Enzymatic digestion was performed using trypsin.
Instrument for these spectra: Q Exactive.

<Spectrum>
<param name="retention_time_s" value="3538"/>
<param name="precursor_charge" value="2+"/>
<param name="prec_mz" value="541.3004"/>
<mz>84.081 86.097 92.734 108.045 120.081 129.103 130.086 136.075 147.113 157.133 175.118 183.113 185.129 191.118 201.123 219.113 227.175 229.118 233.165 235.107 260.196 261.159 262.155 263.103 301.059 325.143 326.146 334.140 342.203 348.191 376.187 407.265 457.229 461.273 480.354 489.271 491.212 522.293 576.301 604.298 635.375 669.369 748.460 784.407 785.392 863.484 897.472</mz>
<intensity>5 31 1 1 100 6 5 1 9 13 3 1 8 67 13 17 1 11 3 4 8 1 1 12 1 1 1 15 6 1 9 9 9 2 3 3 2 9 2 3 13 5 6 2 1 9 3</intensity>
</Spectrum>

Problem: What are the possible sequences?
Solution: {"AFDILDFLK": "near certain"}

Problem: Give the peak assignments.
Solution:
- 84.081: imm. K-17
- 86.097: imm. L/I
- 120.081: imm. F
- 129.103: y1-18
- 130.086: y1-17
- 147.113: y1
- 191.118: a2
- 201.123: int DI-28
- 219.113: b2
- 227.175: int IL
- 229.118: int DI
- 233.165: int FL-28
- 235.107: int FD-28
- 260.196: y2
- 261.159: int FL
- 263.103: int FD
- 334.140: b3
- 342.203: int DIL
- 376.187: int FDI
- 407.265: y3
- 457.229: int DILD
- 489.271: int FDIL
- 522.293: y4
- 635.375: y5
- 748.460: y6
- 863.484: y7

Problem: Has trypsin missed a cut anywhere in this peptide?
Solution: No, none.

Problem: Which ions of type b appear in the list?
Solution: b2 and b3.